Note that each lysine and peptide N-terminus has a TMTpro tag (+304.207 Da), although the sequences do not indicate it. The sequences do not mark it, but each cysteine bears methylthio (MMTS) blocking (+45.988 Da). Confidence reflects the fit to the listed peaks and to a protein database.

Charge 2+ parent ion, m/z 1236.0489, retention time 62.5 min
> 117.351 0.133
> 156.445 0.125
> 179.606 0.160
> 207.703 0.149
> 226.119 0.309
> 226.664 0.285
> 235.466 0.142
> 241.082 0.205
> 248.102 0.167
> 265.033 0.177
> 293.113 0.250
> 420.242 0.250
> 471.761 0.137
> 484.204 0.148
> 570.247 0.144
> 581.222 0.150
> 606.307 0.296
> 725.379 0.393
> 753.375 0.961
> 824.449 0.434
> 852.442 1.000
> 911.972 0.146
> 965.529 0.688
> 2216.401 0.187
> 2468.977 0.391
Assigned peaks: 420.24 = b1 | 606.31 = b3 | 753.38 = b4 | 852.44 = b5 | 965.53 = b6 | 293.11 = y2-H2O | 725.38 = a4 | 824.45 = a5 | 226.12 = internal PQ | 484.20 = internal PQEE
First choice: DEGFVIPDEGGPQEEQEEY
Assignment confidence: 0.90
PTMs: only the fixed ones | Calculated mass: 2470.0984 Da | Matched intensity: 64% | Backbone bonds with an ion: 5 of 18 | Source protein: Microtubule-associated protein RP/EB family member 1 (MAPRE1, Q15691) | Termini: one end was not made by the enzyme | Order not shown by the fragments: E2-G3, P7-Y19

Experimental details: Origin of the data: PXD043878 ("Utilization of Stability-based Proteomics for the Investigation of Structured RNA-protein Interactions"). The sample derives from Homo sapiens. Sample conditions: strain: LNCaP; material: nuclear lysate. For digestion, trypsin was used. For these measurements the instrument was Orbitrap Exploris 480 and fragmentation was done by HCD.